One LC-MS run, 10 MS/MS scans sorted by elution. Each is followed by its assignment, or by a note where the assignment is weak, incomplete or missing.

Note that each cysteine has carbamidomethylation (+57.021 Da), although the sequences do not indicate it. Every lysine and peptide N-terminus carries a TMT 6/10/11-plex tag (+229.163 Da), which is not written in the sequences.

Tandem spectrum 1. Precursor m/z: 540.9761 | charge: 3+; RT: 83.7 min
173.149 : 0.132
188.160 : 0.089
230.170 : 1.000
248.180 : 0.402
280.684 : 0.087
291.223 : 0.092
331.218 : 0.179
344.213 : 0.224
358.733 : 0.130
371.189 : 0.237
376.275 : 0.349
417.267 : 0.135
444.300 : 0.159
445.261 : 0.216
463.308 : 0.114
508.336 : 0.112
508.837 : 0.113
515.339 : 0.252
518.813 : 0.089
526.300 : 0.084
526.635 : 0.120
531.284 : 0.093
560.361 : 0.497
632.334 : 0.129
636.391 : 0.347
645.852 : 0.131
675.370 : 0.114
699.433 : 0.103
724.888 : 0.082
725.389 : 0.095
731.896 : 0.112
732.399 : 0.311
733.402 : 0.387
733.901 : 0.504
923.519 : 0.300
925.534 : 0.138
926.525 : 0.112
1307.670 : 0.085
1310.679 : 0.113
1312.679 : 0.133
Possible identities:
  TLACTERPSK (firm, 99%)
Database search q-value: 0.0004; Protein match: Triggering receptor expressed on myeloid cells 1 (TREM1, Q9NP99); Location: 66-75
Peak assignments: y1 at 376.28; y2 at 463.31; y3 at 560.36; y3²⁺ at 280.68; y4²⁺ at 358.73; y9²⁺ at 645.85; b1 at 331.22; b2 at 444.30; b3 at 515.34; b4 at 675.37; b7²⁺ at 531.28; y4-NH3 at 699.43; cleaved tag at 230.17

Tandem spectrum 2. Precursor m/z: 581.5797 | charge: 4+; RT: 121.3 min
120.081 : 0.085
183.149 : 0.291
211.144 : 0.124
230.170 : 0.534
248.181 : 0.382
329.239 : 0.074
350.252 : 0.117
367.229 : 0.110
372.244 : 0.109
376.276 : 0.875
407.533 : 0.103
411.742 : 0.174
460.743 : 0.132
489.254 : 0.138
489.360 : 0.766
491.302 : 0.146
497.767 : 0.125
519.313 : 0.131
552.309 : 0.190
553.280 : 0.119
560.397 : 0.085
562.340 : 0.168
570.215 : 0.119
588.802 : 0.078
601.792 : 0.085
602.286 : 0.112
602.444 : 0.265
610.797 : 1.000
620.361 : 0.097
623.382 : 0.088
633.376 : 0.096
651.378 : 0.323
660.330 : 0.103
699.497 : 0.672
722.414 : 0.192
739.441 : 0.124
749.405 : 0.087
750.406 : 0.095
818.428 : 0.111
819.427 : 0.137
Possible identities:
  HGAGVAM[Oxidation]DGQDVQLPLLK (good, 90%)
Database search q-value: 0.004; Protein match: von Willebrand factor (VWF, P04275); Location: 460-477
Peak assignments: y1 at 376.28; y2 at 489.36; y3 at 602.44; y4 at 699.50; y4²⁺ at 350.25; b1 at 367.23; b4 at 552.31; b5 at 651.38; b6 at 722.41; a5 at 623.38; LP-CO internal at 183.15; LP internal at 211.14; cleaved tag at 230.17

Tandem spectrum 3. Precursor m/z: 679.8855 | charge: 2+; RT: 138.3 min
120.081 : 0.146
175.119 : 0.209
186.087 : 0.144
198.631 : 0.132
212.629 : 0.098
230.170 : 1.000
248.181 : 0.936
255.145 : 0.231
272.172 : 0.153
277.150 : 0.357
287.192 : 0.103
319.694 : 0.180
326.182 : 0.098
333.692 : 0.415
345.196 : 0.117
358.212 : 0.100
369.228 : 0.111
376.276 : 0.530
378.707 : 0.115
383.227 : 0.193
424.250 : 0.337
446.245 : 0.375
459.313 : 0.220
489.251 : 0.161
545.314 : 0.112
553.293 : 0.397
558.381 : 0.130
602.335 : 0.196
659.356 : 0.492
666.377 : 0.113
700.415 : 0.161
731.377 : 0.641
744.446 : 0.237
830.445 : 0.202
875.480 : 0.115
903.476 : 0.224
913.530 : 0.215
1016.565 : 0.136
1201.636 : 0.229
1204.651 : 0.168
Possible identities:
  TDVNPFLAPR (firm, 99%)
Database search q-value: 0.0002; Protein match: Thyroid receptor-interacting protein 11 (TRIP11, Q15643); Location: 1917-1926
Peak assignments: y1 at 175.12; y2 at 272.17; y6 at 700.42; y8 at 913.53; b2 at 446.25; b3 at 545.31; b4 at 659.36; b6 at 903.48; b7 at 1016.57; y2-NH3 at 255.15; y3-NH3 at 326.18; a6 at 875.48; PFL internal at 358.21; imm(F) at 120.08; cleaved tag at 230.17

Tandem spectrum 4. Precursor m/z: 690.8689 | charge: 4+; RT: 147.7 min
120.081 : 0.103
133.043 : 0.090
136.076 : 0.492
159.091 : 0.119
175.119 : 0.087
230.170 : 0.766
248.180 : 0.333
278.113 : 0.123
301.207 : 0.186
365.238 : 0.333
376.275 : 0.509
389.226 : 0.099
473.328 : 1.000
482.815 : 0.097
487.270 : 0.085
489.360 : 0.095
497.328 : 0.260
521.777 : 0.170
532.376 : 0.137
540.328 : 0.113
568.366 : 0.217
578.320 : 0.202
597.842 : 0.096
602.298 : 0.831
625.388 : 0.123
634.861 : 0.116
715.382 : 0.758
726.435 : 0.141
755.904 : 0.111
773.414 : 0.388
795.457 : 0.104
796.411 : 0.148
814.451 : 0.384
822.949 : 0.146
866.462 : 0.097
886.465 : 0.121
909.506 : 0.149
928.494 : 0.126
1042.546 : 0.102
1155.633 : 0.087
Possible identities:
  QEDLVNTSVYNILHEEDRK (firm, 99%)
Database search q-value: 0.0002; Protein match: Nuclear receptor coactivator 3 (NCOA3, Q9Y6Q9); Location: 149-167
Peak assignments: y1 at 376.28; y2 at 532.38; y6 at 1042.55; y6²⁺ at 521.78; y7 at 1155.63; y7²⁺ at 578.32; y8²⁺ at 634.86; y10²⁺ at 773.41; y11²⁺ at 822.95; y12²⁺ at 866.46; b2 at 487.27; b3 at 602.30; b4 at 715.38; b5 at 814.45; b6 at 928.49; YN internal at 278.11; imm(Y) at 136.08; cleaved tag at 230.17

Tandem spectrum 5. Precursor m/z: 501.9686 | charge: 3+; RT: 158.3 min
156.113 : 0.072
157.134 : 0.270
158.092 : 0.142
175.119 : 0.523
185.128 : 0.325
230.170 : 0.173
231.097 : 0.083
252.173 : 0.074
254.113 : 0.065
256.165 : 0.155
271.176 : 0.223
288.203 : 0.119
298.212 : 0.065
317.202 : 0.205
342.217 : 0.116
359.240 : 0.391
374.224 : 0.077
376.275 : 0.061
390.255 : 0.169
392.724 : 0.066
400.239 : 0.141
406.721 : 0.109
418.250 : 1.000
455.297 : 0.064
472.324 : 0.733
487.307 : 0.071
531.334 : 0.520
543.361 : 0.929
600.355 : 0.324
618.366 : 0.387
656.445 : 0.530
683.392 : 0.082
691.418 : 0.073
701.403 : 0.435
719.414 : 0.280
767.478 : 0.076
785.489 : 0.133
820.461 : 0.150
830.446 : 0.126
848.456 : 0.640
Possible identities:
  STISTELALALR (firm, 99%)
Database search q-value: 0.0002; Protein match: Cytosolic Fe-S cluster assembly factor NUBP2 (NUBP2, Q9Y5Y2); Location: 29-40
Peak assignments: y1 at 175.12; y2 at 288.20; y3 at 359.24; y4 at 472.32; y5 at 543.36; y6 at 656.45; y7 at 785.49; b1 at 317.20; b2 at 418.25; b3 at 531.33; b4 at 618.37; b5 at 719.41; b6 at 848.46; y1-NH3 at 158.09; y2-NH3 at 271.18; y3-NH3 at 342.22; y4-NH3 at 455.30; y7-H2O at 767.48; b2-H2O at 400.24; b4-H2O at 600.36; b5-H2O at 701.40; b6-H2O at 830.45; a2 at 390.26; a5 at 691.42; a6 at 820.46; LA-CO internal at 157.13; LA internal at 185.13; TE internal at 231.10; ALA internal at 256.17; LAL internal at 298.21; cleaved tag at 230.17

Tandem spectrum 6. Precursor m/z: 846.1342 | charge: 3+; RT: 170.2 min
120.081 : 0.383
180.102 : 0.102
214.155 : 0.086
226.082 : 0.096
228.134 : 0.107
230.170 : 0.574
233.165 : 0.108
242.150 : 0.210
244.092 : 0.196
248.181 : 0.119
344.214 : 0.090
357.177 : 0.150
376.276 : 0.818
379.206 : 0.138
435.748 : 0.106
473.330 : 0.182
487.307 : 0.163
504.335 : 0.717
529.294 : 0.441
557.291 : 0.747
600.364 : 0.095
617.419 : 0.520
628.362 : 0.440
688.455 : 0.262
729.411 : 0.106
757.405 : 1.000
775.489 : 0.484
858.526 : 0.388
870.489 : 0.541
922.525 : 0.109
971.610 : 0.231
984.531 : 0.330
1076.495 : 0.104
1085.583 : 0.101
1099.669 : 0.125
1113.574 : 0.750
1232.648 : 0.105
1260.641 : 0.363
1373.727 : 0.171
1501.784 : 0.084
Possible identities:
  NGQVELNEFLQLM[Oxidation]SAIQK (firm, 99%)
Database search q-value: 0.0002; Protein match: Glycerol-3-phosphate dehydrogenase, mitochondrial (GPD2, P43304); Location: 676-693
Peak assignments: y1 at 376.28; y2 at 504.34; y3 at 617.42; y4 at 688.46; y5 at 775.49; y6 at 922.53; b1 at 344.21; b3 at 529.29; b4 at 628.36; b5 at 757.41; b6 at 870.49; b7 at 984.53; b8 at 1113.57; b9 at 1260.64; b10 at 1373.73; b11 at 1501.78; y2-NH3 at 487.31; y6-CH4SO at 858.53; y7-CH4SO at 971.61; y8-CH4SO at 1099.67; a4 at 600.36; a5 at 729.41; a8 at 1085.58; a9 at 1232.65; LQ-CO internal at 214.16; NE-H2O internal at 226.08; QV internal at 228.13; LQ internal at 242.15; NE internal at 244.09; QVE internal at 357.18; imm(F) at 120.08; cleaved tag at 230.17

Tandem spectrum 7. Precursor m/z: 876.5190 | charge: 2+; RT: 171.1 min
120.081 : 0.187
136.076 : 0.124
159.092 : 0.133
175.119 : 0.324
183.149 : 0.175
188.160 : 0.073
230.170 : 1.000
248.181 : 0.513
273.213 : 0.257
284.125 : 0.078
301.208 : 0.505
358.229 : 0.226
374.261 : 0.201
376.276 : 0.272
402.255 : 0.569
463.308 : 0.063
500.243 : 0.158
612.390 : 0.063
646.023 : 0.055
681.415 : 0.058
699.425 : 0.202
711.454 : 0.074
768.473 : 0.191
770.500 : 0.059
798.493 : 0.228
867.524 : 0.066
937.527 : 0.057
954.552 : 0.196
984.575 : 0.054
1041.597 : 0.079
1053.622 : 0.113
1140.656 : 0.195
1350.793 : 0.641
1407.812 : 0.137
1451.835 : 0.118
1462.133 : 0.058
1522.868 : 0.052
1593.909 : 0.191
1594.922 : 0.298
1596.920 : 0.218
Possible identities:
  ATPISVWGPLGGLVR (firm, 99%)
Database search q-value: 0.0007; Protein match: mRNA decay activator protein ZFP36 (ZFP36, P26651); Location: 256-270
Peak assignments: y1 at 175.12; y7 at 711.45; y8 at 768.47; y9 at 954.55; y10 at 1053.62; y11 at 1140.66; y13 at 1350.79; y14 at 1451.84; b1 at 301.21; b2 at 402.26; b4 at 612.39; b5 at 699.43; b6 at 798.49; b7 at 984.58; b8 at 1041.60; y9-NH3 at 937.53; b5-H2O at 681.42; a1 at 273.21; a2 at 374.26; a6 at 770.50; prec-H2O²⁺ at 867.52; imm(W) at 159.09; cleaved tag at 230.17

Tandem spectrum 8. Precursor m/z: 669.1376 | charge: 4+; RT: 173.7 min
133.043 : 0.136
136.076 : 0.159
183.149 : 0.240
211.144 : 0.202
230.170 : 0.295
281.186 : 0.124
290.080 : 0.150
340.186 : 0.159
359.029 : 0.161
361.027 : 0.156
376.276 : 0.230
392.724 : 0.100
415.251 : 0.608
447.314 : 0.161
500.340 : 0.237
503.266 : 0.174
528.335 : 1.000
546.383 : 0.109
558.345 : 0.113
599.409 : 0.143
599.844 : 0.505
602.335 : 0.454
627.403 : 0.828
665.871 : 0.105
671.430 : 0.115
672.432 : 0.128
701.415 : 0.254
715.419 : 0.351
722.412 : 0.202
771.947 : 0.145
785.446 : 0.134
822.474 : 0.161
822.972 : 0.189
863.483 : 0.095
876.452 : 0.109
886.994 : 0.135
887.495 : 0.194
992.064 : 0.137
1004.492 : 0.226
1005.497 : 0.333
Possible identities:
  GQLVPLETVLDM[Oxidation]LRDAMVAK (fair, 80%)
  GQLVPLETVLDMLRDAM[Oxidation]VAK (speculative, 10%)
Protein match: Adenylate kinase isoenzyme 1 (AK1, P00568); Location: 64-83
Peak assignments for the leading candidate: y1 at 376.28; y2 at 447.31; y3 at 546.38; y6 at 863.48; b2 at 415.25; b3 at 528.34; b4 at 627.40; a3 at 500.34; a4 at 599.41; PLE internal at 340.19; cleaved tag at 230.17

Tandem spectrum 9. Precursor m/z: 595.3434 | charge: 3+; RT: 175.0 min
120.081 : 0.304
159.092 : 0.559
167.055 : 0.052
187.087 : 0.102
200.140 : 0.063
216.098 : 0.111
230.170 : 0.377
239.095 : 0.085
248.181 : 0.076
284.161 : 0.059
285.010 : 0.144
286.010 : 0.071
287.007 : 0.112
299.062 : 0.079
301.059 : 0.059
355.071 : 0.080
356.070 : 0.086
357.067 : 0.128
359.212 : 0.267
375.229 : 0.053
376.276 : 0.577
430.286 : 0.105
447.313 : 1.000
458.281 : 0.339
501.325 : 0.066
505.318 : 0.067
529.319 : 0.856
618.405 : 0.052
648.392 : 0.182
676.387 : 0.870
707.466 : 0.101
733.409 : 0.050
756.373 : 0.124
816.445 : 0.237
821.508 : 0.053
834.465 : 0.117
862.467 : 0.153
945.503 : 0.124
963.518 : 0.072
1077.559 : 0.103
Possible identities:
  EVAFWTNLFAK (firm, 99%)
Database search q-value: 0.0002; Protein match: Liver carboxylesterase 1 (CES1, P23141); Location: 543-553
Peak assignments: y1 at 376.28; y2 at 447.31; y4 at 707.47; y5 at 821.51; b1 at 359.21; b2 at 458.28; b3 at 529.32; b4 at 676.39; b5 at 862.47; b6 at 963.52; b7 at 1077.56; b6-H2O at 945.50; a2 at 430.29; a3 at 501.33; a4 at 648.39; TN internal at 216.10; imm(F) at 120.08; imm(W) at 159.09; cleaved tag at 230.17

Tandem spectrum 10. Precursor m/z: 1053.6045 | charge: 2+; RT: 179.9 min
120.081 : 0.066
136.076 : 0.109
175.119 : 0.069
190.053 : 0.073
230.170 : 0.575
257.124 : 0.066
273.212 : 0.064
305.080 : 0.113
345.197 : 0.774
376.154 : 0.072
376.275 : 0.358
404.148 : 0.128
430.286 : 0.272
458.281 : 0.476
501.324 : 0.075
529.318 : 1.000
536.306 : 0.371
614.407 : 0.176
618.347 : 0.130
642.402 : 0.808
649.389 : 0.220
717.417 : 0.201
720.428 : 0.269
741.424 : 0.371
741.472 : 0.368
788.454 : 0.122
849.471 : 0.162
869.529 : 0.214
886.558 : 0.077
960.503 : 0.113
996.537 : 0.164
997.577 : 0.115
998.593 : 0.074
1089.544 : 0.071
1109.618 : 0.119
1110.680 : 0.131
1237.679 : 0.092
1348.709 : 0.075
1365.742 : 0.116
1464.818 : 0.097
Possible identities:
  DIALVQQLFEALCK (firm, 99%)
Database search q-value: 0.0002; Protein match: Proteasome adapter and scaffold protein ECM29 (ECPAS, Q5VYK3); Location: 437-450
Peak assignments: y1 at 376.28; y2 at 536.31; y3 at 649.39; y4 at 720.43; y5 at 849.47; y6 at 996.54; y7 at 1109.62; y8 at 1237.68; y9 at 1365.74; y10 at 1464.82; b1 at 345.20; b2 at 458.28; b3 at 529.32; b4 at 642.40; b5 at 741.47; b6 at 869.53; b8 at 1110.68; y9-NH3 at 1348.71; a2 at 430.29; a3 at 501.32; a4 at 614.41; QQ internal at 257.12; imm(F) at 120.08; cleaved tag at 230.17

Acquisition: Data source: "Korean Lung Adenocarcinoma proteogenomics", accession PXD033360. Organism of origin: Homo sapiens. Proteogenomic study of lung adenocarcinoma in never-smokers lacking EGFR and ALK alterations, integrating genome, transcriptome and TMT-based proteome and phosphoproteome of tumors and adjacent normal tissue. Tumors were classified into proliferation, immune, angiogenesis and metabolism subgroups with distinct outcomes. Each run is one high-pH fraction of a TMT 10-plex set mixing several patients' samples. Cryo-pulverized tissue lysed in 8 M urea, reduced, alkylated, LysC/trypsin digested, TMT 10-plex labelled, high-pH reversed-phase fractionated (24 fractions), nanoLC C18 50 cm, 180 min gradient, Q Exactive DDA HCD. The sample: material: lung tissue; clinical group: never-smoker lung adenocarcinoma without EGFR or ALK alteration; extract: tryptic peptides, high-pH reversed-phase fraction, global proteome; fraction: 3. The proteins underwent trypsin digestion. Instrument: Q Exactive (fragmentation by HCD).